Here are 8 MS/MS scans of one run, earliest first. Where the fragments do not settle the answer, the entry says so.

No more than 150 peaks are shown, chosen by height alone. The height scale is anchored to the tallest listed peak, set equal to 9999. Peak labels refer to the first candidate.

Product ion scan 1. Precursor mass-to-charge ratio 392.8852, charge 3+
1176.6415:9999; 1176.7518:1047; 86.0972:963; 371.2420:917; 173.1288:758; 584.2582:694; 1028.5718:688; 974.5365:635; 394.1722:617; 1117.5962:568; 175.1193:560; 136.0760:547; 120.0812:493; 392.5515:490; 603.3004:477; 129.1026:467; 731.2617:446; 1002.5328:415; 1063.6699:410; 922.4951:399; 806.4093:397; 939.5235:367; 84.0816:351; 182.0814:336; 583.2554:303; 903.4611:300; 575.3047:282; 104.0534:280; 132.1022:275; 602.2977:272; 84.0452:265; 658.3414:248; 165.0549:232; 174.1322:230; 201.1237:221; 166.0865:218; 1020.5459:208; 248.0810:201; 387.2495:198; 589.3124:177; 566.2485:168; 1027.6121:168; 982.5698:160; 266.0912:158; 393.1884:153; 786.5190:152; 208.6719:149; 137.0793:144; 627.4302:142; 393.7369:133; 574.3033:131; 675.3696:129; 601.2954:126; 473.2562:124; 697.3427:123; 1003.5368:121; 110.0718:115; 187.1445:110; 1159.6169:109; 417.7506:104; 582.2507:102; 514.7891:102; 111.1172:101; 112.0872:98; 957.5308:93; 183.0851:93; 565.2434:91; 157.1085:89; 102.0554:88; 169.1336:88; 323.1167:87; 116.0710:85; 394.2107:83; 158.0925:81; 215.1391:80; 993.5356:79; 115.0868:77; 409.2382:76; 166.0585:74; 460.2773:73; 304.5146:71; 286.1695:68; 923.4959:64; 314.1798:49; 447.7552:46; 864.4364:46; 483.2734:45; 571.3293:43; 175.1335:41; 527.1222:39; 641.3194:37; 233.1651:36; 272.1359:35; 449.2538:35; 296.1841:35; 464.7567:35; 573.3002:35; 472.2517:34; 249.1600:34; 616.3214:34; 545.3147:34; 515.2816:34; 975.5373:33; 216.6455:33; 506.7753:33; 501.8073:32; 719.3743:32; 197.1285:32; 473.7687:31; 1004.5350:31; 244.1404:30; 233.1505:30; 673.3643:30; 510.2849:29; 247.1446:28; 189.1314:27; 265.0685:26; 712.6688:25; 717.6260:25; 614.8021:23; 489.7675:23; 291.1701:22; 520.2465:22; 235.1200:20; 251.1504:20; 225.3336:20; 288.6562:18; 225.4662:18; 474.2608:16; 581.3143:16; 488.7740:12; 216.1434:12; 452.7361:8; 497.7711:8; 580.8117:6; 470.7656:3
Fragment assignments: 84.0452 -> immonium Q-NH3; 104.0534 -> immonium M; 112.0872 -> immonium R-NH3; 120.0812 -> immonium F; 157.1085 -> b2++; 158.0925 -> y1-NH3; 175.1193 -> y1; 296.1841 -> b2-NH3; 371.2420 -> y3; 460.2773 -> b3; 589.3124 -> y5; 658.3414 -> b5-NH3; 675.3696 -> b5; 806.4093 -> b6; 864.4364 -> y7; 903.4611 -> b7; 974.5365 -> a8; 975.5373 -> a8 iso1; 1002.5328 -> b8; 1003.5368 -> b8 iso1; 1004.5350 -> b8 iso2; 1020.5459 -> y8; 1176.6415 -> precursor
Best match: RRFQSMPVR, 90%
Modifications: none
Precursor error: -0.7 ppm
Bond coverage: 8 of 8
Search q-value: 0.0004

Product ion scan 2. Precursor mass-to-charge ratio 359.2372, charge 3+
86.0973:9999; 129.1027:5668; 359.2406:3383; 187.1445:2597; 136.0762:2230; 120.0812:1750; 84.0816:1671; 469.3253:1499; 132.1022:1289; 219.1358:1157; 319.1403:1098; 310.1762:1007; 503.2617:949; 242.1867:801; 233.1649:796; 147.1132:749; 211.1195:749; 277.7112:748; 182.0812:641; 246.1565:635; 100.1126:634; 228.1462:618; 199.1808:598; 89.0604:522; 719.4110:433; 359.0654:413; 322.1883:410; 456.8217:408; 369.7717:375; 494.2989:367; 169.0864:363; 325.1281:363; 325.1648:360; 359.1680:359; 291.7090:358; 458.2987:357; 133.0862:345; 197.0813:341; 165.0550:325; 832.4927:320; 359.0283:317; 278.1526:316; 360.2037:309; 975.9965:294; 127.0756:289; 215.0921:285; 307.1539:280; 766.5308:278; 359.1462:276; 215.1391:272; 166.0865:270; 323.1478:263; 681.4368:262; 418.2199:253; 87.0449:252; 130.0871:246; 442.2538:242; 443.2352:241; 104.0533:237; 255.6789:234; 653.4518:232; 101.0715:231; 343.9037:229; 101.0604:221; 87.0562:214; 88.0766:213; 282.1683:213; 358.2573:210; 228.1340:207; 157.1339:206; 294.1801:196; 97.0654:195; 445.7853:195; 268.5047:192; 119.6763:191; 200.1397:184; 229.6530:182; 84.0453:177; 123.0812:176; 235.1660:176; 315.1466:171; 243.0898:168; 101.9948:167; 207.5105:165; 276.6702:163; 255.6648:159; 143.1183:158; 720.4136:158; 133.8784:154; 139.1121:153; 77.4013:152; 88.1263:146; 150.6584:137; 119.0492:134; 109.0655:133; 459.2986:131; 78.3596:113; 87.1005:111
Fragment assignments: 84.0816 -> immonium K-NH3; 86.0973 -> immonium L/I; 87.1005 -> immonium L/I iso1; 136.0762 -> immonium Y; 182.0812 -> y1; 211.1195 -> b2-NH3; 228.1462 -> b2; 235.1660 -> b4++; 291.7090 -> b5++; 310.1762 -> y2; 359.2406 -> precursor+++; 469.3253 -> b4; 494.2989 -> y4; 653.4518 -> b6; 766.5308 -> b7
Best match: ARLKLAIKY, 99%
Modifications: none
Precursor error: -1.5 ppm
Bond coverage: 6 of 8
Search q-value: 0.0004

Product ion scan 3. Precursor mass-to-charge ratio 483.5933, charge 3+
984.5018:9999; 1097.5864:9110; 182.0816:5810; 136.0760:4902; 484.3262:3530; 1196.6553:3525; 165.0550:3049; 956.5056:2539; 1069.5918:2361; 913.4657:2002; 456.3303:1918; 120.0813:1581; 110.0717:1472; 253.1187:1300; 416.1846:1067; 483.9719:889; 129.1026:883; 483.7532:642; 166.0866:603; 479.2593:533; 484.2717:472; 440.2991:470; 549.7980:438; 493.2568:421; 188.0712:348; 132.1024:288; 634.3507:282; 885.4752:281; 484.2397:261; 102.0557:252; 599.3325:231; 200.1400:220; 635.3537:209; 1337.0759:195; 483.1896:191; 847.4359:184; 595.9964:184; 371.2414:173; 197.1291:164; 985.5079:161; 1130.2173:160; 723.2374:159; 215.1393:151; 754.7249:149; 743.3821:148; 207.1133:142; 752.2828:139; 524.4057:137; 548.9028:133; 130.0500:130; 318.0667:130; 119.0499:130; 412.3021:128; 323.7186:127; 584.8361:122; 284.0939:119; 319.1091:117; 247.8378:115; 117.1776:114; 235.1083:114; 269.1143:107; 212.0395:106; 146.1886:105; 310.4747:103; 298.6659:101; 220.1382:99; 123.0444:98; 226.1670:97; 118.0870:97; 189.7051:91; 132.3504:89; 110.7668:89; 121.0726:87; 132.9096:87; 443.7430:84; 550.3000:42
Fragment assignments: 110.0717 -> immonium H; 136.0760 -> immonium Y; 182.0816 -> y1; 235.1083 -> y2-H2O; 253.1187 -> y2; 634.3507 -> b11++; 885.4752 -> a7; 913.4657 -> b7; 956.5056 -> a8; 984.5018 -> b8; 985.5079 -> b8 iso1; 1069.5918 -> a9; 1097.5864 -> b9; 1196.6553 -> b10
Best match: KRNDYVHALVAY, 90%
Modifications: none
Precursor error: +0.6 ppm
Bond coverage: 5 of 11
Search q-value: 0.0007

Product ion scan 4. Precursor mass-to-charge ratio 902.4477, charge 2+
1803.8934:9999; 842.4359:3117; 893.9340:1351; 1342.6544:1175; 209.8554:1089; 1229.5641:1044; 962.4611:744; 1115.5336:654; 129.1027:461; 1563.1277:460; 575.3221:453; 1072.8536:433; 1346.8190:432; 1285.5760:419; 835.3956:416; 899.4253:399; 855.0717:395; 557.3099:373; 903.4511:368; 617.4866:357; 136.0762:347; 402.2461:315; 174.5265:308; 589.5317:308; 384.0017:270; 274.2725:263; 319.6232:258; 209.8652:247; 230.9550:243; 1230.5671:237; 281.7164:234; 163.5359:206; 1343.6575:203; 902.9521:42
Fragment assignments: 402.2461 -> y3; 557.3099 -> b5-H2O; 575.3221 -> b5; 842.4359 -> y7; 893.9340 -> precursor-NH3++; 962.4611 -> b9; 1115.5336 -> y10; 1229.5641 -> y11; 1230.5671 -> y11 iso1; 1285.5760 -> b12-H2O; 1342.6544 -> y12; 1343.6575 -> y12 iso1; 1803.8934 -> precursor
Best match: FGEKLNGTDPEDVIRN, 90%
Modifications: none
Precursor error: +0.5 ppm
Bond coverage: 5 of 15
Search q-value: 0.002

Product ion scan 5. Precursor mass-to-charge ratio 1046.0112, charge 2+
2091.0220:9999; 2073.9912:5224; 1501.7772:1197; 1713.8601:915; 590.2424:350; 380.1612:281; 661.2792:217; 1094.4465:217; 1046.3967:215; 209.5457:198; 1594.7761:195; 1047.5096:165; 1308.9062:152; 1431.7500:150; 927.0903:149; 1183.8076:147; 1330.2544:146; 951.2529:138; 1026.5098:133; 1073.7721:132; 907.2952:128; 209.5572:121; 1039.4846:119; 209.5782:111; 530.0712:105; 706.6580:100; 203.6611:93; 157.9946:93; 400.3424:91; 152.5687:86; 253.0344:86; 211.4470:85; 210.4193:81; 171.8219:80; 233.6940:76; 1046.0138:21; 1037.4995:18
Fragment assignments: 380.1612 -> b3-H2O; 590.2424 -> y6; 661.2792 -> y7; 1037.4995 -> precursor-NH3++; 1046.0138 -> precursor++; 1501.7772 -> b13; 1594.7761 -> y15; 1713.8601 -> b15; 2091.0220 -> precursor
Best match: FSYVNSFTKRTVAPDSASN, 60%

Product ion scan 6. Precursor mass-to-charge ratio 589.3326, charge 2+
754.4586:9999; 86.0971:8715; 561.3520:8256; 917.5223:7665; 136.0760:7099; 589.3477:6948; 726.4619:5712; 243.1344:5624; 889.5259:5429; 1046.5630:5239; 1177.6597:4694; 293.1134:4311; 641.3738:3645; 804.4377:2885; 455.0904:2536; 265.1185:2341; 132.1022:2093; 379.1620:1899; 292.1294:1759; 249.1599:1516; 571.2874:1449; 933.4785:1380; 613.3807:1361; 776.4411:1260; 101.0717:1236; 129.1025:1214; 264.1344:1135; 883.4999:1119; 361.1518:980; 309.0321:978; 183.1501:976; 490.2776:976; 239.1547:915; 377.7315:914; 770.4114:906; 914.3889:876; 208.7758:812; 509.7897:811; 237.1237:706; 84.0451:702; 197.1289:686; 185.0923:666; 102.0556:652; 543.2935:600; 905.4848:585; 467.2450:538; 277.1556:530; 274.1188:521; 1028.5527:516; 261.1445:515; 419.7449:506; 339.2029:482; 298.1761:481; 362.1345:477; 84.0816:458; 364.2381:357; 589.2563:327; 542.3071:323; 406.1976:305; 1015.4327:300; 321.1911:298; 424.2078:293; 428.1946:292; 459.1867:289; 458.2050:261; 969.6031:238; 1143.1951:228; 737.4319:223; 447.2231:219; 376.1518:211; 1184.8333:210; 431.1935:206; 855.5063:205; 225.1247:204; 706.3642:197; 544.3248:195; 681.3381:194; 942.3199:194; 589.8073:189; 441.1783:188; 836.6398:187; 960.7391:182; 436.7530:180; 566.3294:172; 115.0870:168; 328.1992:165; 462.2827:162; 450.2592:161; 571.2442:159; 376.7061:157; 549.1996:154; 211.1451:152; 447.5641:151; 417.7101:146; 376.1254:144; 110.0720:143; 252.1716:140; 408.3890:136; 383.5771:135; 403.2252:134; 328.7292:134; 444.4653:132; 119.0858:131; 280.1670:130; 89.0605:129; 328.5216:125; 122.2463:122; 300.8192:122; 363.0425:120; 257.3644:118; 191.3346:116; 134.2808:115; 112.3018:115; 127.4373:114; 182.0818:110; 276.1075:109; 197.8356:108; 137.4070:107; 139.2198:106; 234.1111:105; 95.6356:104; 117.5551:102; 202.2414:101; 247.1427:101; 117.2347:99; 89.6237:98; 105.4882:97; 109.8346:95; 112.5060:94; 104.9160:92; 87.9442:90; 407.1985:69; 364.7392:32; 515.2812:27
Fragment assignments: 84.0451 -> immonium E-H2O; 84.0816 -> immonium K-NH3; 86.0971 -> immonium L/I; 101.0717 -> immonium Q; 102.0556 -> immonium E; 132.1022 -> y1; 136.0760 -> immonium Y; 243.1344 -> y2-H2O; 249.1599 -> internal IY-CO; 261.1445 -> y2; 265.1185 -> internal YE-CO; 277.1556 -> internal IY; 293.1134 -> internal YE; 321.1911 -> b5++; 377.7315 -> b6++; 406.1976 -> y3-H2O; 407.1985 -> y3-H2O iso1; 424.2078 -> y3; 450.2592 -> b7-H2O++; 542.3071 -> b4; 613.3807 -> a5; 641.3738 -> b5; 726.4619 -> a6; 737.4319 -> b6-NH3; 754.4586 -> b6; 889.5259 -> a7; 917.5223 -> b7; 1028.5527 -> b8-H2O; 1046.5630 -> b8; 1177.6597 -> precursor
Best match: KRQEVIYEL, 99%
Modifications: none
Precursor error: +0.3 ppm
Bond coverage: 5 of 8
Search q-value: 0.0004

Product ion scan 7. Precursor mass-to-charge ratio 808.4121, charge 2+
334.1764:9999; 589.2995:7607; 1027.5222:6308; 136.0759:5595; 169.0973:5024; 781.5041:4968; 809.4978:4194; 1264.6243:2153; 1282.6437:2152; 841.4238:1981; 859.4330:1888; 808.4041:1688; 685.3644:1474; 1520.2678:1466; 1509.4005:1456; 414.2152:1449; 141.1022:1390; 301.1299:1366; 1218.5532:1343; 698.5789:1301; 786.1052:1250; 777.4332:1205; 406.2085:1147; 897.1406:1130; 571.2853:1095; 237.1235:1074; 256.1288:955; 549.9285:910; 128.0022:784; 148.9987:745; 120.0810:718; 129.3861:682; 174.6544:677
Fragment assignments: 120.0810 -> immonium F; 136.0759 -> immonium Y; 141.1022 -> internal PA-CO; 169.0973 -> internal PA; 237.1235 -> y2; 256.1288 -> internal SPA; 301.1299 -> b2; 334.1764 -> y3; 414.2152 -> b3; 571.2853 -> y6-H2O; 589.2995 -> y6; 685.3644 -> b6; 841.4238 -> b8-H2O; 859.4330 -> b8; 1027.5222 -> b10; 1264.6243 -> b13-H2O; 1282.6437 -> b13
Best match: YHLTAVSSPAPGTPAF, 90%
Modifications: none
Precursor error: +3.4 ppm
Bond coverage: 7 of 15
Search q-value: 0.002

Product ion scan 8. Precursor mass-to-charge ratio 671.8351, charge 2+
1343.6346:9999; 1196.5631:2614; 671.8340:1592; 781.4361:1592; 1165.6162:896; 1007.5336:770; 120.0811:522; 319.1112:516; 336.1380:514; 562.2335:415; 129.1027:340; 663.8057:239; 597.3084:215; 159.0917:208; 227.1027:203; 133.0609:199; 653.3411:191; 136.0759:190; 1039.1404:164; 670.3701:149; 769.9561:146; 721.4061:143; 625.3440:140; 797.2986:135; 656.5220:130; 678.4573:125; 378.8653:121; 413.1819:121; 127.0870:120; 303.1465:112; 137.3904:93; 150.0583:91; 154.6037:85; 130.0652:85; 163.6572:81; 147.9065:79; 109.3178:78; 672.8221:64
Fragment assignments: 136.0759 -> immonium Y; 150.0583 -> y1; 159.0917 -> immonium W; 303.1465 -> b2-NH3; 336.1380 -> y2; 562.2335 -> y4; 597.3084 -> b9++; 625.3440 -> a5; 653.3411 -> b5; 671.8340 -> precursor++; 781.4361 -> b6; 1007.5336 -> b8
Best match: YRYGIKPEWM, 90%
Modifications: none
Precursor error: +1.2 ppm
Bond coverage: 4 of 9
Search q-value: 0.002

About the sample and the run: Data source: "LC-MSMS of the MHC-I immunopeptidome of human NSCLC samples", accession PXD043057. The sample analysed here came from Homo sapiens. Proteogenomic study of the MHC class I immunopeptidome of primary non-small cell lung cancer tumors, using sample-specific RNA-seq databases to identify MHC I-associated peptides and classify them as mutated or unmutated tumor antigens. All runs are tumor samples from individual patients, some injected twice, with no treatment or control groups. Recorded for this sample: material: lung tumor tissue; clinical group: non-small cell lung carcinoma; extract: MHC class I immunoprecipitation (W6/32), eluted peptides. Take into account that no protease digestion was applied to these peptides. For these measurements the instrument was orbitrap.